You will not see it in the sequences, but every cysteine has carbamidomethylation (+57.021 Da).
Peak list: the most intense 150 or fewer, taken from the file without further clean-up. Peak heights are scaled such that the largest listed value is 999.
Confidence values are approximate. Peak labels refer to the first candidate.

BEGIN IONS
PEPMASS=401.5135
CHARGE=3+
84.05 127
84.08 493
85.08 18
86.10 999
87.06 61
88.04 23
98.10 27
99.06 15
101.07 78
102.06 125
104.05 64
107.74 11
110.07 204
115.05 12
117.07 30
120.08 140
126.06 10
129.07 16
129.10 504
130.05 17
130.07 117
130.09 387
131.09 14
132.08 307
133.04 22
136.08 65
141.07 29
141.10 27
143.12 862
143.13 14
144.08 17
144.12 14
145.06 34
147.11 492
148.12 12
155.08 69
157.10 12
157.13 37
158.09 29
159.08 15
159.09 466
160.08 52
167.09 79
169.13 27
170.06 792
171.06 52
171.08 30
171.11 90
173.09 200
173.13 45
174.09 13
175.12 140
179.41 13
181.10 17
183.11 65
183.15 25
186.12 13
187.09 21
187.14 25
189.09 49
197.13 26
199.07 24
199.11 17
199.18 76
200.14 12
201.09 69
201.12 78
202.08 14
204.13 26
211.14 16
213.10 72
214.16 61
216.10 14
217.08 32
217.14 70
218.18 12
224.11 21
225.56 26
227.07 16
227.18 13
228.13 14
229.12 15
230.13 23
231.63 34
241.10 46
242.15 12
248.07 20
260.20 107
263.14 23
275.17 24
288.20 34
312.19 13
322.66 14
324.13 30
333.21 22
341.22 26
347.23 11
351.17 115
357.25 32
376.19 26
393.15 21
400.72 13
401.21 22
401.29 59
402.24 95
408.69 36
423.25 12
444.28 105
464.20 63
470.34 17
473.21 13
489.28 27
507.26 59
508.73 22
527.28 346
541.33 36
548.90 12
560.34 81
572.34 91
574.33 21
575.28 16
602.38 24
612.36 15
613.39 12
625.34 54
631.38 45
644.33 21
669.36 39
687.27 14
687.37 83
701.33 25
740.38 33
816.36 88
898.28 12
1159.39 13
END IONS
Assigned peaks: 147.11 = y1+, 260.20 = y2+, 347.23 = y3+, 507.26 = y4+, 644.33 = y5+, 322.66 = y5++, 701.33 = y6+, 351.17 = y6++, 816.36 = y7+, 408.69 = y7++, 473.21 = y8++, 508.73 = y9++, 129.10 = y1-H2O+, 130.09 = y1-NH3+, 464.20 = y8-H2O++, 230.13 = a2+, 84.05 = Imm-E-H2O, 84.08 = Imm-K-NH3, 86.10 = Imm-L/I, 88.04 = Imm-D, 102.06 = Imm-E, 110.07 = Imm-H, 133.04 = Imm-C(cam), 159.09 = Imm-W, 85.08 = Imm-K-NH3 13C, 131.09 = y1-NH3+ 13C, 148.12 = y1+ 13C
Putative IDs:
* WAEDGHCSIK, 0.99
Mass error: +0.1 ppm; Bond coverage: 9 of 9; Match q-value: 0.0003; Precursor neutral mass: 1201.519 Da; Order taken from the database: none

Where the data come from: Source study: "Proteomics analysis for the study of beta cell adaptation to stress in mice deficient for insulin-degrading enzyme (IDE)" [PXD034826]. In terms of species, the sample is from Mus musculus. For digestion, trypsin was used. The instrument was timsTOF. Multiply charged fragments may be listed at their singly charged m/z, since the data were charge-deconvoluted.